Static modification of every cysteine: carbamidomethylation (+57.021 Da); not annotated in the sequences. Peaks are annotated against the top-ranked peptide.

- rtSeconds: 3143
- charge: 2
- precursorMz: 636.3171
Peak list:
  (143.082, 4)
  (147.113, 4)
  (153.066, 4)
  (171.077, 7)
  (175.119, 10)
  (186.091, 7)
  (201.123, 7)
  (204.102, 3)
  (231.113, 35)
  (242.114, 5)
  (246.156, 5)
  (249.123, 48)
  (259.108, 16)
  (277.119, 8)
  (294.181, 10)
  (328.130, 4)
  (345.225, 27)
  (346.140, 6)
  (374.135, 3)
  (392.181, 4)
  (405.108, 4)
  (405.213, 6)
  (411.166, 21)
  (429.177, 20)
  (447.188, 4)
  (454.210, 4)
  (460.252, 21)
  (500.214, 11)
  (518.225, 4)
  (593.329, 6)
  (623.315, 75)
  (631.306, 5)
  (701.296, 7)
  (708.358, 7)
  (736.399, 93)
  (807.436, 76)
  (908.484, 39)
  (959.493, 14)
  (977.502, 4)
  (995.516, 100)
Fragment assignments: 175.119 is y(1), 246.156 is y(2), 249.123 is a(2), 259.108 is b(2)-H2O, 277.119 is b(2), 345.225 is y(3), 346.140 is b(3)-H2O, 392.181 is int LYD, 447.188 is b(4)-H2O, 460.252 is y(4), 518.225 is b(5)-H2O, 623.315 is y(5), 631.306 is b(6)-H2O, 736.399 is y(6), 807.436 is y(7), 908.484 is y(8), 977.502 is y(9)-H2O, 995.516 is y(9)
Proposed sequence: EFSTALYDVAR, near certain
Mods: none | Molecular formula: C57H86N14O19 | Backbone bonds with an ion: 9 of 10 | Protein: Lysine--tRNA ligase (lysS, A0AAE6IV12) | Residues: 473-483 | Observed mass: 1270.620 Da

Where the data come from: Digestion protease: trypsin. Instrument for these spectra: Q Exactive.